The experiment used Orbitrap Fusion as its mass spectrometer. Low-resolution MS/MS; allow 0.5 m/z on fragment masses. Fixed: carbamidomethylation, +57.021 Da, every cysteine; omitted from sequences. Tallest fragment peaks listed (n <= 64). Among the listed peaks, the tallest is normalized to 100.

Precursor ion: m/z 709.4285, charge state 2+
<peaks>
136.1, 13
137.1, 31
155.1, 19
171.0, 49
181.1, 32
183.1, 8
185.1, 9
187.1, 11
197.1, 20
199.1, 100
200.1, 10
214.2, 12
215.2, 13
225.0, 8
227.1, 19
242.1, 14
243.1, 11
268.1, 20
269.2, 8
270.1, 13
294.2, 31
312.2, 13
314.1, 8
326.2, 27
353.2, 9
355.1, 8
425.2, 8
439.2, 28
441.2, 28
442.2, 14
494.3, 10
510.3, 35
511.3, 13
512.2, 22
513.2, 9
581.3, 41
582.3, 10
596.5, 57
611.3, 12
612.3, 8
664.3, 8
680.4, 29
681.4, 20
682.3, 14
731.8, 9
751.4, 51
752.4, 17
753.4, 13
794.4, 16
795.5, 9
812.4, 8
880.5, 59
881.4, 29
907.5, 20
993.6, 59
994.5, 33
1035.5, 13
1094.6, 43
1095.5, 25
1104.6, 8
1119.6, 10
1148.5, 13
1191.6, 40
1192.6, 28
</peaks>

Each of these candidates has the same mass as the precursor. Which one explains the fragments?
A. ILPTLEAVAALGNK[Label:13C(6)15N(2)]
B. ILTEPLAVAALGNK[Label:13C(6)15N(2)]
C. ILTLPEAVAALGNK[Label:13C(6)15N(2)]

A. Looking at matched b and y ions, we get 16 for A, 11 for B and 13 for C.

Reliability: secure, 99%
Marked peaks: 137.1 -> y(1)-H2O, 155.1 -> y(1), 199.1 -> a(2), 227.1 -> b(2), 326.2 -> y(3), 425.2 -> b(4), 439.2 -> y(4), 510.3 -> y(5), 511.3 -> y(5) isotope, 581.3 -> y(6), 582.3 -> y(6) isotope, 596.5 -> y(12)^2+, 680.4 -> y(7), 751.4 -> y(8), 752.4 -> y(8) isotope, 880.5 -> y(9), 881.4 -> y(9) isotope, 993.6 -> y(10), 994.5 -> y(10) isotope, 1094.6 -> y(11), 1095.5 -> y(11) isotope, 1191.6 -> y(12), 1192.6 -> y(12) isotope